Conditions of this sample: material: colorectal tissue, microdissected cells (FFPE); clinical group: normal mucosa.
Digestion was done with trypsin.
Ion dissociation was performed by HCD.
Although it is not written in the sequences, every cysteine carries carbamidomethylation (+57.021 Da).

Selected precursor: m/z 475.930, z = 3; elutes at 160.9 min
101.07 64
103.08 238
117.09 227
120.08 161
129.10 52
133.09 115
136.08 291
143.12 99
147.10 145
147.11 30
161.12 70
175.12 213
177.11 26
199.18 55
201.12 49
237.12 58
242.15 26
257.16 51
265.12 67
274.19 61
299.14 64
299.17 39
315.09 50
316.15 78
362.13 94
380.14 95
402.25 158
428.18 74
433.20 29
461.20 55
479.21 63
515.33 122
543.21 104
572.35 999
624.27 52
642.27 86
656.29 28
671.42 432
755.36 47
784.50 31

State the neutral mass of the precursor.
Subtract 1.00728 from the m/z and multiply the result by 3: 1424.768 Da.

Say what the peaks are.
101.07 -> imm(Q), 136.08 -> imm(Y), 175.12 -> y1, 237.12 -> int TY-CO, 242.15 -> int LQ, 257.16 -> y2-NH3, 265.12 -> int TY, 274.19 -> y2, 299.17 -> int GLQ, 316.15 -> b3, 362.13 -> int N[Deamidated]TY-H2O, 380.14 -> int N[Deamidated]TY, 402.25 -> y3, 428.18 -> int TYY, 461.20 -> b4-H2O, 479.21 -> b4, 515.33 -> y4, 543.21 -> int N[Deamidated]TYY, 572.35 -> y5, 624.27 -> b5-H2O, 642.27 -> b5, 671.42 -> y6, 755.36 -> b6, 784.50 -> y7

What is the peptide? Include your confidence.
1. VN[Deamidated]TYYIVGLQVR | near certain, 99%

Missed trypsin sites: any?
Zero missed sites.

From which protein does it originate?
Zymogen granule membrane protein 16 (ZG16, O60844), residues 56 to 67.

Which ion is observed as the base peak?
m/z 572.35 is y5: the last 5 residues (GLQVR), charge 1+.

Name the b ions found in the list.
b3, b4, b5 and b6.